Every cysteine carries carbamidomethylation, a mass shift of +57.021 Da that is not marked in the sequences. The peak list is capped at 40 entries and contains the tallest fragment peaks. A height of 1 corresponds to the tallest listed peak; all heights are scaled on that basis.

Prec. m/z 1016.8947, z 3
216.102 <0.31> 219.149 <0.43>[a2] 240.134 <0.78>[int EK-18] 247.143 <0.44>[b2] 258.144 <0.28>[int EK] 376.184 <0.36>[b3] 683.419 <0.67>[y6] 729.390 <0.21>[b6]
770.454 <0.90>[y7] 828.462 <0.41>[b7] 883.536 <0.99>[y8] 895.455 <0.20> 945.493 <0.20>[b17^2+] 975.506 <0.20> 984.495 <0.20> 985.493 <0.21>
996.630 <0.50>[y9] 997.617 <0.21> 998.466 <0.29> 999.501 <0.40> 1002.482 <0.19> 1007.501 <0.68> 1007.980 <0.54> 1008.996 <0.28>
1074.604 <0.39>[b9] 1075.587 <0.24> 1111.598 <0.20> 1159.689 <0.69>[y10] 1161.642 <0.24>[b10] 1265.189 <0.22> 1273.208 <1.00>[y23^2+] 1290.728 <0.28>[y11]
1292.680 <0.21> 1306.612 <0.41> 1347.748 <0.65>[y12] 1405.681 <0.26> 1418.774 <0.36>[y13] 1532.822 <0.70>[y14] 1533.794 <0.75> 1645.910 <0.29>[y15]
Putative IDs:
1) FVEKPQVFVSNKINAGMYILSPAVLQR, probability 99%
Modified residues: none | Calculated mass: 3047.6630 Da | Explained intensity: 64% | Observed mass: 3047.662 Da | Residues whose order the peaks leave open: F1-V2, P5-Q6, F8-V9, N11-K12, P22-R27

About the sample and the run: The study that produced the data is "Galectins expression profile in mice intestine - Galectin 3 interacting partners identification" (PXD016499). Source species: Mus musculus. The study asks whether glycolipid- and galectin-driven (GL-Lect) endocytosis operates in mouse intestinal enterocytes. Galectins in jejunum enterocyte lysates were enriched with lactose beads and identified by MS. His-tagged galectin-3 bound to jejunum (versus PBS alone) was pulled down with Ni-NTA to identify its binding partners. Recorded for this sample: strain: C57BL/6; material: jejunum enterocytes. Cleavage enzyme: trypsin. Fragmentation was done with HCD.